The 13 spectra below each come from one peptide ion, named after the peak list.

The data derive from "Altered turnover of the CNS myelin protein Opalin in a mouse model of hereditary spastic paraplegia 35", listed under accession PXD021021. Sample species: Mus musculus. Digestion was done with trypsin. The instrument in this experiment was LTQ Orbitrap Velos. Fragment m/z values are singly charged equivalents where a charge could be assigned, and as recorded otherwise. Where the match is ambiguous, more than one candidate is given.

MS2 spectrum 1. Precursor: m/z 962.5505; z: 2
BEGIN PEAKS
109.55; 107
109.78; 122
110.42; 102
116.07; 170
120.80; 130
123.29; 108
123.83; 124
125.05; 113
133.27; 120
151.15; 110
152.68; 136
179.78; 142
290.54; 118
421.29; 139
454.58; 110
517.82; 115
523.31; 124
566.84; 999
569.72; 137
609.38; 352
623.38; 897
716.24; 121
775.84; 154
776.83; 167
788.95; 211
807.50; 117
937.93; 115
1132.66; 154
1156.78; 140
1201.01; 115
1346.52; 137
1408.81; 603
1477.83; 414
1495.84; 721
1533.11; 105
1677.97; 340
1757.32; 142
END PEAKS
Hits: {"[TMT6plex]-K[TMT6plex]AGGWSSIYSVTIP": "probable"}
Intensity explained: 55%
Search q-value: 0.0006
Species: Mus musculus
Peak identities:
BEGIN PEAKS
109.55; 107 [none]
109.78; 122 [none]
110.42; 102 [none]
116.07; 170 [y1]
120.80; 130 [none]
123.29; 108 [none]
123.83; 124 [none]
125.05; 113 [none]
133.27; 120 [none]
151.15; 110 [none]
152.68; 136 [none]
179.78; 142 [none]
290.54; 118 [none]
421.29; 139 [none]
454.58; 110 [none]
517.82; 115 [none]
523.31; 124 [none]
566.84; 999 [b7^2]
569.72; 137 [none]
609.38; 352 [none]
623.38; 897 [b8^2]
716.24; 121 [none]
775.84; 154 [none]
776.83; 167 [none]
788.95; 211 [b11-H2O^2]
807.50; 117 [none]
937.93; 115 [none]
1132.66; 154 [b7]
1156.78; 140 [none]
1201.01; 115 [none]
1346.52; 137 [none]
1408.81; 603 [b9]
1477.83; 414 [b10-H2O]
1495.84; 721 [b10]
1533.11; 105 [none]
1677.97; 340 [b12-H2O]
1757.32; 142 [none]
END PEAKS

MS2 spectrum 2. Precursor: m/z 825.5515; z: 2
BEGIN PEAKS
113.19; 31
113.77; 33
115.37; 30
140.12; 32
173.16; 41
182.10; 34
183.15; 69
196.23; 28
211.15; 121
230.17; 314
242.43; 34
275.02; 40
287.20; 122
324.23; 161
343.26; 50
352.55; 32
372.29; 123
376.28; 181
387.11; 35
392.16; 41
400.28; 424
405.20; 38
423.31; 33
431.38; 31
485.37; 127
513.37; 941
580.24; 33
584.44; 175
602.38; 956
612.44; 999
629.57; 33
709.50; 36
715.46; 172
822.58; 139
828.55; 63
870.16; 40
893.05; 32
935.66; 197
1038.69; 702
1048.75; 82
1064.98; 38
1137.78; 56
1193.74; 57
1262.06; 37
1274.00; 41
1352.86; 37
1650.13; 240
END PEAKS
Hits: {"[TMT6plex]-GLLVPILLPEK[TMT6plex]": "secure"}
Intensity explained: 87%
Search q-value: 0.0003
Species: Mus musculus
Peak identities:
BEGIN PEAKS
113.19; 31 [none]
113.77; 33 [none]
115.37; 30 [none]
140.12; 32 [none]
173.16; 41 [none]
182.10; 34 [none]
183.15; 69 [PI-CO internal]
196.23; 28 [none]
211.15; 121 [PI internal]
230.17; 314 [tag ion]
242.43; 34 [none]
275.02; 40 [none]
287.20; 122 [b1]
324.23; 161 [PIL internal]
343.26; 50 [none]
352.55; 32 [none]
372.29; 123 [a2]
376.28; 181 [y1]
387.11; 35 [none]
392.16; 41 [none]
400.28; 424 [b2]
405.20; 38 [none]
423.31; 33 [none]
431.38; 31 [none]
485.37; 127 [a3]
513.37; 941 [b3]
580.24; 33 [none]
584.44; 175 [a4]
602.38; 956 [y3]
612.44; 999 [b4]
629.57; 33 [none]
709.50; 36 [b5]
715.46; 172 [y4]
822.58; 139 [b6]
828.55; 63 [y5]
870.16; 40 [none]
893.05; 32 [none]
935.66; 197 [b7]
1038.69; 702 [y7]
1048.75; 82 [b8]
1064.98; 38 [none]
1137.78; 56 [none]
1193.74; 57 [none]
1262.06; 37 [none]
1274.00; 41 [none]
1352.86; 37 [none]
1650.13; 240 [precursor]
END PEAKS

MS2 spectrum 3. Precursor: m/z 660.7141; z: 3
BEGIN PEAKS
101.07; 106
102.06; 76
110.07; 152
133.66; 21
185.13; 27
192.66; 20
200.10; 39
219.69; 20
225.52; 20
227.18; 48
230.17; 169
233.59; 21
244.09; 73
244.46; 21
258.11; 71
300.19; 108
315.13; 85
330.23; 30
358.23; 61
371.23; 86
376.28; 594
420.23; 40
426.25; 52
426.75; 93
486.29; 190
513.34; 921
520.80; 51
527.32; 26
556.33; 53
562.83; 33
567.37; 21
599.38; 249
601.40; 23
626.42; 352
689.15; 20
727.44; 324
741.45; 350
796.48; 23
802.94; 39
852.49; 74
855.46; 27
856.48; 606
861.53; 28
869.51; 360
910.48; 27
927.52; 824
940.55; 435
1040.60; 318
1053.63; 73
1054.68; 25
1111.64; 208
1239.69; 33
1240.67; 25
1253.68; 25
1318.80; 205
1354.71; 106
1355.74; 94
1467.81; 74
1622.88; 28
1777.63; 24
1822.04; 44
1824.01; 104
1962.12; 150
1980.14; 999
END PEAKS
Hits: {"[TMT6plex]-QQLQEALAQDLHK[TMT6plex]": "secure"}
Intensity explained: 87%
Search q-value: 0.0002
Species: Mus musculus
Peak identities:
BEGIN PEAKS
101.07; 106 [imm Q]
102.06; 76 [imm E]
110.07; 152 [imm H]
133.66; 21 [none]
185.13; 27 [AL internal]
192.66; 20 [none]
200.10; 39 [AQ internal]
219.69; 20 [none]
225.52; 20 [none]
227.18; 48 [none]
230.17; 169 [tag ion]
233.59; 21 [none]
244.09; 73 [QD internal]
244.46; 21 [none]
258.11; 71 [QE internal]
300.19; 108 [none]
315.13; 85 [AQD internal]
330.23; 30 [a1]
358.23; 61 [b1]
371.23; 86 [y4^2]
376.28; 594 [y1]
420.23; 40 [none]
426.25; 52 [y5-H2O^2]
426.75; 93 [y5-NH3^2]
486.29; 190 [b2]
513.34; 921 [y2]
520.80; 51 [none]
527.32; 26 [y7^2]
556.33; 53 [none]
562.83; 33 [y8^2]
567.37; 21 [none]
599.38; 249 [b3]
601.40; 23 [none]
626.42; 352 [y3]
689.15; 20 [none]
727.44; 324 [b4]
741.45; 350 [y4]
796.48; 23 [none]
802.94; 39 [b12^2]
852.49; 74 [y5-NH3]
855.46; 27 [none]
856.48; 606 [b5]
861.53; 28 [none]
869.51; 360 [y5]
910.48; 27 [b6-NH3]
927.52; 824 [b6]
940.55; 435 [y6]
1040.60; 318 [b7]
1053.63; 73 [y7]
1054.68; 25 [none]
1111.64; 208 [b8]
1239.69; 33 [b9]
1240.67; 25 [none]
1253.68; 25 [none]
1318.80; 205 [none]
1354.71; 106 [b10]
1355.74; 94 [none]
1467.81; 74 [b11]
1622.88; 28 [none]
1777.63; 24 [none]
1822.04; 44 [none]
1824.01; 104 [none]
1962.12; 150 [none]
1980.14; 999 [precursor]
END PEAKS

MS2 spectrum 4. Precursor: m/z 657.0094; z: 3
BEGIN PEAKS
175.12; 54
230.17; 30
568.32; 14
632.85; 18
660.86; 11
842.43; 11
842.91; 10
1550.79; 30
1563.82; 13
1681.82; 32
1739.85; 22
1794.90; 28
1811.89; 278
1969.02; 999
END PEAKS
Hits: {"[TMT6plex]-SQMEEEK[TMT6plex]TEMIR": "probable"}
Intensity explained: 78%
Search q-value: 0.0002
Peak identities:
BEGIN PEAKS
175.12; 54 [y1]
230.17; 30 [tag ion]
568.32; 14 [y7^2]
632.85; 18 [y8^2]
660.86; 11 [b7^2]
842.43; 11 [none]
842.91; 10 [none]
1550.79; 30 [b9]
1563.82; 13 [none]
1681.82; 32 [b10]
1739.85; 22 [none]
1794.90; 28 [b11]
1811.89; 278 [none]
1969.02; 999 [precursor]
END PEAKS

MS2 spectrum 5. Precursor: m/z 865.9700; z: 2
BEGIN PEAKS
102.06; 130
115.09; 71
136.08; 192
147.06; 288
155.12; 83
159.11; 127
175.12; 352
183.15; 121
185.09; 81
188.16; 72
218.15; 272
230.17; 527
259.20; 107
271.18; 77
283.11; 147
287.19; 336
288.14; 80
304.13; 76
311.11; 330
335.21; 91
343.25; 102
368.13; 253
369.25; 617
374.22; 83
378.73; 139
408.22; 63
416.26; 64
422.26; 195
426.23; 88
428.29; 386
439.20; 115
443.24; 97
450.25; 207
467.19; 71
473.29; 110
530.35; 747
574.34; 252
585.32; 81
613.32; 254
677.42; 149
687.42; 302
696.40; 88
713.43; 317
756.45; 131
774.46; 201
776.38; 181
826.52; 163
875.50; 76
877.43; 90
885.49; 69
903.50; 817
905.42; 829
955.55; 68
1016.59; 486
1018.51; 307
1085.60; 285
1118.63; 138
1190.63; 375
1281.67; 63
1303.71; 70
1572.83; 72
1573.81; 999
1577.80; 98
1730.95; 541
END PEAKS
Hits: {"[TMT6plex]-GYYYEIPSIGAIR": "secure"}
Intensity explained: 33%
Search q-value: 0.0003
Species: Mus musculus
Peak identities:
BEGIN PEAKS
102.06; 130 [imm E]
115.09; 71 [none]
136.08; 192 [imm Y]
147.06; 288 [none]
155.12; 83 [none]
159.11; 127 [none]
175.12; 352 [y1]
183.15; 121 [none]
185.09; 81 [none]
188.16; 72 [none]
218.15; 272 [none]
230.17; 527 [tag ion]
259.20; 107 [a1]
271.18; 77 [y2-NH3]
283.11; 147 [none]
287.19; 336 [b1]
288.14; 80 [none]
304.13; 76 [none]
311.11; 330 [none]
335.21; 91 [none]
343.25; 102 [none]
368.13; 253 [none]
369.25; 617 [none]
374.22; 83 [none]
378.73; 139 [none]
408.22; 63 [none]
416.26; 64 [y4]
422.26; 195 [a2]
426.23; 88 [PSIGA internal]
428.29; 386 [none]
439.20; 115 [none]
443.24; 97 [none]
450.25; 207 [b2]
467.19; 71 [none]
473.29; 110 [none]
530.35; 747 [none]
574.34; 252 [none]
585.32; 81 [a3]
613.32; 254 [b3]
677.42; 149 [none]
687.42; 302 [none]
696.40; 88 [y7-NH3]
713.43; 317 [y7]
756.45; 131 [none]
774.46; 201 [none]
776.38; 181 [b4]
826.52; 163 [y8]
875.50; 76 [none]
877.43; 90 [a5]
885.49; 69 [none]
903.50; 817 [none]
905.42; 829 [b5]
955.55; 68 [y9]
1016.59; 486 [none]
1018.51; 307 [b6]
1085.60; 285 [none]
1118.63; 138 [y10]
1190.63; 375 [none]
1281.67; 63 [none]
1303.71; 70 [none]
1572.83; 72 [none]
1573.81; 999 [none]
1577.80; 98 [none]
1730.95; 541 [none]
END PEAKS

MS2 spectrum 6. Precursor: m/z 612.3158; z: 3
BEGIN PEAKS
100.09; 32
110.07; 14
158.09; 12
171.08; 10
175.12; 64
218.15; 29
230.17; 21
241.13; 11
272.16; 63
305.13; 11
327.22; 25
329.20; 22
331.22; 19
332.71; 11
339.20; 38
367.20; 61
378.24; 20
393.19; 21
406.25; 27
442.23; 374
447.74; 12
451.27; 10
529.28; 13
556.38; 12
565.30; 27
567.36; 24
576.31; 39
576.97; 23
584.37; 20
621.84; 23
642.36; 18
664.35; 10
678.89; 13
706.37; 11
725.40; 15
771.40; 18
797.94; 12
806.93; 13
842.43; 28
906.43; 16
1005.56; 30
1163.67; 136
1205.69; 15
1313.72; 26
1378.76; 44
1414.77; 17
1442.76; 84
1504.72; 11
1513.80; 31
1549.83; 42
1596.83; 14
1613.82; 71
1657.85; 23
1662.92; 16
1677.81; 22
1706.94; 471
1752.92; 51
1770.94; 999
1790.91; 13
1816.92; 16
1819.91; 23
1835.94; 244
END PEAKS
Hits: {"[TMT6plex]-TPRPM[Oxidation]TAELAEAM[Oxidation]R": "probable"}
Intensity explained: 15%
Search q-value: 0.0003
Species: Mus musculus
Peak identities:
BEGIN PEAKS
100.09; 32 [none]
110.07; 14 [none]
158.09; 12 [y1-NH3]
171.08; 10 [none]
175.12; 64 [y1]
218.15; 29 [none]
230.17; 21 [tag ion]
241.13; 11 [none]
272.16; 63 [none]
305.13; 11 [y2-NH3]
327.22; 25 [none]
329.20; 22 [y3-CH4SO]
331.22; 19 [b1]
332.71; 11 [b4-NH3^2]
339.20; 38 [none]
367.20; 61 [none]
378.24; 20 [none]
393.19; 21 [y3]
406.25; 27 [none]
442.23; 374 [none]
447.74; 12 [none]
451.27; 10 [none]
529.28; 13 [y5-CH4SO]
556.38; 12 [a3]
565.30; 27 [b8^2]
567.36; 24 [none]
576.31; 39 [none]
576.97; 23 [none]
584.37; 20 [b3]
621.84; 23 [b9^2]
642.36; 18 [none]
664.35; 10 [none]
678.89; 13 [none]
706.37; 11 [y6]
725.40; 15 [none]
771.40; 18 [y7-CH4SO]
797.94; 12 [none]
806.93; 13 [none]
842.43; 28 [none]
906.43; 16 [y8]
1005.56; 30 [none]
1163.67; 136 [none]
1205.69; 15 [none]
1313.72; 26 [b10]
1378.76; 44 [b11-CH4SO]
1414.77; 17 [a11]
1442.76; 84 [b11]
1504.72; 11 [y13]
1513.80; 31 [b12]
1549.83; 42 [none]
1596.83; 14 [b13-CH4SO]
1613.82; 71 [none]
1657.85; 23 [none]
1662.92; 16 [none]
1677.81; 22 [none]
1706.94; 471 [none]
1752.92; 51 [none]
1770.94; 999 [none]
1790.91; 13 [none]
1816.92; 16 [none]
1819.91; 23 [none]
1835.94; 244 [none]
END PEAKS

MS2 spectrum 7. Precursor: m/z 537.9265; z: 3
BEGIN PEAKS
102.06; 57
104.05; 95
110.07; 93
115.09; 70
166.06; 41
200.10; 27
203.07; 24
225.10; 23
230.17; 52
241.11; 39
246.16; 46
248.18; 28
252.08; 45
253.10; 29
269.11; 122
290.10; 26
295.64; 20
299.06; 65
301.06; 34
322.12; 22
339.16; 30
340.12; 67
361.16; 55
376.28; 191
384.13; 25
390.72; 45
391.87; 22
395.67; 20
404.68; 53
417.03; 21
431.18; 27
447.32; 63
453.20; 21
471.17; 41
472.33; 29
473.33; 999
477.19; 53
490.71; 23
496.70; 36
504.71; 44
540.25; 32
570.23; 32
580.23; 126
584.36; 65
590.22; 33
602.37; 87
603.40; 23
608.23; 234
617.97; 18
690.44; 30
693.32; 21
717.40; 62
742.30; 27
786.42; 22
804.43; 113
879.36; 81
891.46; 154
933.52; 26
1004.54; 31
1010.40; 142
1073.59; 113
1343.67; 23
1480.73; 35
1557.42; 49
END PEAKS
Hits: {"[Acetyl]-MSRPYDSMEPK[TMT6plex]": "probable"}
Intensity explained: 44%
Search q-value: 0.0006
Species: Mus musculus
Peak identities:
BEGIN PEAKS
102.06; 57 [imm E]
104.05; 95 [imm M]
110.07; 93 [none]
115.09; 70 [none]
166.06; 41 [none]
200.10; 27 [none]
203.07; 24 [DS internal]
225.10; 23 [none]
230.17; 52 [tag ion]
241.11; 39 [none]
246.16; 46 [none]
248.18; 28 [none]
252.08; 45 [none]
253.10; 29 [none]
269.11; 122 [none]
290.10; 26 [none]
295.64; 20 [none]
299.06; 65 [none]
301.06; 34 [none]
322.12; 22 [none]
339.16; 30 [b5^2]
340.12; 67 [none]
361.16; 55 [none]
376.28; 191 [y1]
384.13; 25 [none]
390.72; 45 [none]
391.87; 22 [none]
395.67; 20 [none]
404.68; 53 [none]
417.03; 21 [none]
431.18; 27 [b7-H2O^2]
447.32; 63 [none]
453.20; 21 [none]
471.17; 41 [none]
472.33; 29 [none]
473.33; 999 [y2]
477.19; 53 [none]
490.71; 23 [none]
496.70; 36 [b8-H2O^2]
504.71; 44 [none]
540.25; 32 [none]
570.23; 32 [b9^2]
580.23; 126 [none]
584.36; 65 [y3-H2O]
590.22; 33 [none]
602.37; 87 [y3]
603.40; 23 [none]
608.23; 234 [none]
617.97; 18 [none]
690.44; 30 [none]
693.32; 21 [none]
717.40; 62 [none]
742.30; 27 [none]
786.42; 22 [none]
804.43; 113 [none]
879.36; 81 [b7]
891.46; 154 [none]
933.52; 26 [none]
1004.54; 31 [none]
1010.40; 142 [b8]
1073.59; 113 [none]
1343.67; 23 [none]
1480.73; 35 [none]
1557.42; 49 [none]
END PEAKS

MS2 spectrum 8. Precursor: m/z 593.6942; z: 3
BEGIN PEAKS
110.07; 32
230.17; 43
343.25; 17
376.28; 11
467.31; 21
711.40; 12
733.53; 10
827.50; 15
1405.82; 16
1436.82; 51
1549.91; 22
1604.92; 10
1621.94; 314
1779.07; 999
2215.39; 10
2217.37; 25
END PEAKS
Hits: {"[TMT6plex]-ISC[Propionamide]LEAEK[TMT6plex]K[TMT6plex]": "probable"}
Intensity explained: 72%
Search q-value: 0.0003
Species: Mus musculus
Peak identities:
BEGIN PEAKS
110.07; 32 [none]
230.17; 43 [tag ion]
343.25; 17 [b1]
376.28; 11 [y1]
467.31; 21 [y4^2]
711.40; 12 [none]
733.53; 10 [y2]
827.50; 15 [none]
1405.82; 16 [none]
1436.82; 51 [y8]
1549.91; 22 [none]
1604.92; 10 [none]
1621.94; 314 [none]
1779.07; 999 [precursor]
2215.39; 10 [none]
2217.37; 25 [none]
END PEAKS

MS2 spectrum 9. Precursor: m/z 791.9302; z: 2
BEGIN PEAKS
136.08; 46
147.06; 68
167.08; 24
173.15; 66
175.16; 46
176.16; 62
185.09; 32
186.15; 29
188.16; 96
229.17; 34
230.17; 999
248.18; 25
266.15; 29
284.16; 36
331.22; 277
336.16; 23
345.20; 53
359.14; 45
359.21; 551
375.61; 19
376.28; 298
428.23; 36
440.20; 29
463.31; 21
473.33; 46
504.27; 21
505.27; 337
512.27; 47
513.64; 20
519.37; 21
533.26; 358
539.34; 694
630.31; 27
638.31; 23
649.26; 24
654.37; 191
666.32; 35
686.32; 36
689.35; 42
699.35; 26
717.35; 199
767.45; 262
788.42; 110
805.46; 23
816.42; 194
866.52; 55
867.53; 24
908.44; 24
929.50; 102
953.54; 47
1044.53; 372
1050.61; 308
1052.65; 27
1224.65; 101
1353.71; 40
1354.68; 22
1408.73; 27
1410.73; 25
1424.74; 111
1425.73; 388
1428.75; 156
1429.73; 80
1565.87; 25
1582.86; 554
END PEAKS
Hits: {"[TMT6plex]-EC[Propionamide]PSVLDYK[TMT6plex]": "secure"}
Intensity explained: 76%
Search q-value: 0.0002
Species: Mus musculus
Peak identities:
BEGIN PEAKS
136.08; 46 [imm Y]
147.06; 68 [none]
167.08; 24 [PS-H2O internal]
173.15; 66 [none]
175.16; 46 [none]
176.16; 62 [none]
185.09; 32 [PS internal]
186.15; 29 [none]
188.16; 96 [none]
229.17; 34 [none]
230.17; 999 [tag ion]
248.18; 25 [none]
266.15; 29 [none]
284.16; 36 [none]
331.22; 277 [a1]
336.16; 23 [none]
345.20; 53 [none]
359.14; 45 [C[Propionamide]PS internal]
359.21; 551 [b1]
375.61; 19 [none]
376.28; 298 [y1]
428.23; 36 [none]
440.20; 29 [none]
463.31; 21 [none]
473.33; 46 [none]
504.27; 21 [none]
505.27; 337 [a2]
512.27; 47 [PSVLD internal]
513.64; 20 [none]
519.37; 21 [none]
533.26; 358 [b2]
539.34; 694 [y2]
630.31; 27 [b3]
638.31; 23 [none]
649.26; 24 [none]
654.37; 191 [y3]
666.32; 35 [none]
686.32; 36 [none]
689.35; 42 [a4]
699.35; 26 [none]
717.35; 199 [b4]
767.45; 262 [y4]
788.42; 110 [a5]
805.46; 23 [none]
816.42; 194 [b5]
866.52; 55 [y5]
867.53; 24 [none]
908.44; 24 [none]
929.50; 102 [b6]
953.54; 47 [none]
1044.53; 372 [b7]
1050.61; 308 [y7]
1052.65; 27 [none]
1224.65; 101 [y8]
1353.71; 40 [none]
1354.68; 22 [none]
1408.73; 27 [none]
1410.73; 25 [none]
1424.74; 111 [none]
1425.73; 388 [none]
1428.75; 156 [none]
1429.73; 80 [none]
1565.87; 25 [none]
1582.86; 554 [precursor]
END PEAKS

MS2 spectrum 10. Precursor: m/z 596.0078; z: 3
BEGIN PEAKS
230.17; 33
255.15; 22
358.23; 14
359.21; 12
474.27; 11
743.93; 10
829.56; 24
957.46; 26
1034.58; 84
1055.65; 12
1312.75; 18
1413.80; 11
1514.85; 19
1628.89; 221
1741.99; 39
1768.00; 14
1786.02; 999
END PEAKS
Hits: {"[TMT6plex]-ELK[TMT6plex]PEQETTPR": "probable"}
Intensity explained: 76%
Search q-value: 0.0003
Species: Mus musculus
Peak identities:
BEGIN PEAKS
230.17; 33 [tag ion]
255.15; 22 [y2-NH3]
358.23; 14 [none]
359.21; 12 [b1]
474.27; 11 [y4]
743.93; 10 [none]
829.56; 24 [b3]
957.46; 26 [y8]
1034.58; 84 [none]
1055.65; 12 [b5]
1312.75; 18 [b7]
1413.80; 11 [b8]
1514.85; 19 [b9]
1628.89; 221 [none]
1741.99; 39 [none]
1768.00; 14 [none]
1786.02; 999 [precursor]
END PEAKS

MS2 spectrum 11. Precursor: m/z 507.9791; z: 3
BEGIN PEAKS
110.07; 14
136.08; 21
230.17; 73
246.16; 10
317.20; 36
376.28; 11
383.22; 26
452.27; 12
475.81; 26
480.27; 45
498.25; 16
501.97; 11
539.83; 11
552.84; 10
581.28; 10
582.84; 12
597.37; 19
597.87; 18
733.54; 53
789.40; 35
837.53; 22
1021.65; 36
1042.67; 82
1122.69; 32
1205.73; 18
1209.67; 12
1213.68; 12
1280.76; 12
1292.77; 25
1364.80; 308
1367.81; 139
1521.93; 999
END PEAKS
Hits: {"[TMT6plex]-SYPPDK[TMT6plex]K[TMT6plex]": "probable"}
Intensity explained: 65%
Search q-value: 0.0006
Species: Mus musculus
Peak identities:
BEGIN PEAKS
110.07; 14 [none]
136.08; 21 [imm Y]
230.17; 73 [tag ion]
246.16; 10 [none]
317.20; 36 [b1]
376.28; 11 [y1]
383.22; 26 [none]
452.27; 12 [a2]
475.81; 26 [none]
480.27; 45 [b2]
498.25; 16 [none]
501.97; 11 [precursor-H2O^3]
539.83; 11 [none]
552.84; 10 [none]
581.28; 10 [none]
582.84; 12 [none]
597.37; 19 [none]
597.87; 18 [none]
733.54; 53 [y2]
789.40; 35 [b5]
837.53; 22 [none]
1021.65; 36 [none]
1042.67; 82 [y5]
1122.69; 32 [none]
1205.73; 18 [y6]
1209.67; 12 [none]
1213.68; 12 [none]
1280.76; 12 [none]
1292.77; 25 [none]
1364.80; 308 [none]
1367.81; 139 [none]
1521.93; 999 [precursor]
END PEAKS

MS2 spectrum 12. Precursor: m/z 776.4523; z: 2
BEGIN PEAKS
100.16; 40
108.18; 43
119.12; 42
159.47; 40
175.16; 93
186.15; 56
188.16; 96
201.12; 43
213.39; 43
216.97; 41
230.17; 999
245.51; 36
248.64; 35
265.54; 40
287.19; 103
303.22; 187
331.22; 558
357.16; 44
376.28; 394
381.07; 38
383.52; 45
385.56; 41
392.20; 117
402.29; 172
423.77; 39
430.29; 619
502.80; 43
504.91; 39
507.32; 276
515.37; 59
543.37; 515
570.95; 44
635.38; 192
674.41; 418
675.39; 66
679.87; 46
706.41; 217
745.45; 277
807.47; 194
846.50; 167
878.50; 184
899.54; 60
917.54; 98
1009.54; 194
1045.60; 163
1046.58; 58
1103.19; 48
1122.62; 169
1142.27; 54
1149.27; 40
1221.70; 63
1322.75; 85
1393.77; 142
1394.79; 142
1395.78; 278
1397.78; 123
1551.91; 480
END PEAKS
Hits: {"[TMT6plex]-TVLMATAQMK[TMT6plex]": "secure"}
Intensity explained: 74%
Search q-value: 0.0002
Peak identities:
BEGIN PEAKS
100.16; 40 [none]
108.18; 43 [none]
119.12; 42 [none]
159.47; 40 [none]
175.16; 93 [none]
186.15; 56 [none]
188.16; 96 [none]
201.12; 43 [none]
213.39; 43 [none]
216.97; 41 [none]
230.17; 999 [tag ion]
245.51; 36 [none]
248.64; 35 [none]
265.54; 40 [none]
287.19; 103 [none]
303.22; 187 [a1]
331.22; 558 [b1]
357.16; 44 [none]
376.28; 394 [y1]
381.07; 38 [none]
383.52; 45 [none]
385.56; 41 [none]
392.20; 117 [none]
402.29; 172 [a2]
423.77; 39 [none]
430.29; 619 [b2]
502.80; 43 [none]
504.91; 39 [none]
507.32; 276 [y2]
515.37; 59 [a3]
543.37; 515 [b3]
570.95; 44 [none]
635.38; 192 [y3]
674.41; 418 [b4]
675.39; 66 [none]
679.87; 46 [none]
706.41; 217 [y4]
745.45; 277 [b5]
807.47; 194 [y5]
846.50; 167 [b6]
878.50; 184 [y6]
899.54; 60 [b7-H2O]
917.54; 98 [b7]
1009.54; 194 [y7]
1045.60; 163 [b8]
1046.58; 58 [none]
1103.19; 48 [none]
1122.62; 169 [y8]
1142.27; 54 [none]
1149.27; 40 [none]
1221.70; 63 [y9]
1322.75; 85 [none]
1393.77; 142 [none]
1394.79; 142 [none]
1395.78; 278 [none]
1397.78; 123 [none]
1551.91; 480 [precursor]
END PEAKS

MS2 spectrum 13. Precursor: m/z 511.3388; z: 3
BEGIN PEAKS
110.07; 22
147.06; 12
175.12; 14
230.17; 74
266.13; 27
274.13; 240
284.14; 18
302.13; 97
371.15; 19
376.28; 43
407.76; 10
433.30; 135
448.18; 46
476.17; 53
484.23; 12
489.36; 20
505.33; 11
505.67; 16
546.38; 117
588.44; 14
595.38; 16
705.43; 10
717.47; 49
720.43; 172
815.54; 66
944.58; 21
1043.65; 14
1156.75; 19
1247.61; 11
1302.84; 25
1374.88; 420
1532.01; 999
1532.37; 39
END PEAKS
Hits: {"[TMT6plex]-LK[TMT6plex]DEVLK[TMT6plex]": "probable"}
Intensity explained: 47%
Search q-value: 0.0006
Peak identities:
BEGIN PEAKS
110.07; 22 [none]
147.06; 12 [none]
175.12; 14 [none]
230.17; 74 [tag ion]
266.13; 27 [none]
274.13; 240 [none]
284.14; 18 [none]
302.13; 97 [none]
371.15; 19 [none]
376.28; 43 [y1]
407.76; 10 [none]
433.30; 135 [none]
448.18; 46 [none]
476.17; 53 [none]
484.23; 12 [none]
489.36; 20 [y2]
505.33; 11 [none]
505.67; 16 [precursor-NH3^3]
546.38; 117 [none]
588.44; 14 [none]
595.38; 16 [y6^2]
705.43; 10 [none]
717.47; 49 [y4]
720.43; 172 [none]
815.54; 66 [b3]
944.58; 21 [b4]
1043.65; 14 [b5]
1156.75; 19 [b6]
1247.61; 11 [none]
1302.84; 25 [none]
1374.88; 420 [none]
1532.01; 999 [precursor]
1532.37; 39 [none]
END PEAKS